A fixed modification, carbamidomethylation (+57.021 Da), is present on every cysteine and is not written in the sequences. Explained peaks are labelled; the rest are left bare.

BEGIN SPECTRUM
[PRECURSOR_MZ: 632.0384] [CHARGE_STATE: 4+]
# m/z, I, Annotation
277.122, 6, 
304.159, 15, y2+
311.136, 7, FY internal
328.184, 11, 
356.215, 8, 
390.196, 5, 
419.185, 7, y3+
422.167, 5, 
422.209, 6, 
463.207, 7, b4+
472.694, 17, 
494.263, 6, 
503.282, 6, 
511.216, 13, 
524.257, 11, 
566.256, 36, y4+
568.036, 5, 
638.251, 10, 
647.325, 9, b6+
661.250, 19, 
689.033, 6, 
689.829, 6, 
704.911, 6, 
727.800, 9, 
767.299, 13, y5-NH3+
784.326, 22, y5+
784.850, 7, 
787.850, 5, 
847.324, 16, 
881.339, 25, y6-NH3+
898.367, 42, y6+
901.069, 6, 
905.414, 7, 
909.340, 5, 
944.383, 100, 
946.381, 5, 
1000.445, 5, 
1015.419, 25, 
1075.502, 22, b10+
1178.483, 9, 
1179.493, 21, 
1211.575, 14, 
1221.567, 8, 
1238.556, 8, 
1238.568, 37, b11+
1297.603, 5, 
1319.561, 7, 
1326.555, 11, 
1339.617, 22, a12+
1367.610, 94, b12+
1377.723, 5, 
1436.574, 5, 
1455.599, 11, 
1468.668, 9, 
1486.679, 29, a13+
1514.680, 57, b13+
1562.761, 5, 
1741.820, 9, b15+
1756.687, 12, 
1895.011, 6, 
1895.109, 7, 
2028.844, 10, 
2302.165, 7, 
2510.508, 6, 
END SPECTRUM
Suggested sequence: STHHLASHGFYEFLNW[+31.9898]FDER
Reliability: 90%
PTMs: dioxidation on W16
Elemental formula: C116H153N31O34
Backbone bonds with an ion: 11 of 19
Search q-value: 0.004
Source protein: Dolichyl-diphosphooligosaccharide--protein glycosyltransferase subunit STT3B (Stt3b, Q3TDQ1)
Location: 107-126

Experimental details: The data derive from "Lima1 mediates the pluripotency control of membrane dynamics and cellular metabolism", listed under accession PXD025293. The sample was prepared from Mus musculus. Recorded for this sample: treatment: proximity-dependent biotinylation of Lima1 interactors; extract: anti-biotin antibody enrichment of biotinylated peptides. The protein sample was treated with trypsin for digestion. Data acquired on timsTOF Pro. Processing: isotope clusters collapsed and converted to charge 1; other peaks left as measured.